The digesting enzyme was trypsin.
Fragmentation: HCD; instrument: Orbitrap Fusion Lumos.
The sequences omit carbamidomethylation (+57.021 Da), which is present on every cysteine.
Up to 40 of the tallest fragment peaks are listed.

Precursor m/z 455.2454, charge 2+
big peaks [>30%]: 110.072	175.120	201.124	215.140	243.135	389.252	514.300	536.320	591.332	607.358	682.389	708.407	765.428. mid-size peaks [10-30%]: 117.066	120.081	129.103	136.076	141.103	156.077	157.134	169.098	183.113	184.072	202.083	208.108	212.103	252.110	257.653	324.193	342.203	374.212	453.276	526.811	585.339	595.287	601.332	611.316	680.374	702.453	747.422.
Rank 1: GSGTAFTLR 99%
Molecular formula: C39H64N12O13 | Theoretical neutral mass: 908.4716 Da | Error: +5.1 ppm | Matched intensity: 35% | Bond coverage: 6 of 8 | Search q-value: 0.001 | Precursor neutral mass: 908.476 Da | Cleavage: one end was not made by the enzyme | Residues whose order the peaks leave open: G1-S2, T7-L8
Marked peaks:
- y1 +R, 175.120
- y3 +TL, 389.252
- y4 +F, 536.320
- y5 +A, 607.358
- y6 +T, 708.407
- y7 +G, 765.428
- b3 +GSG, 202.083
- y7-H2O, 747.422
- y7-H2O²⁺, 374.212
- b3-H2O, 184.072
- a2, 117.066
- immonium F, 120.081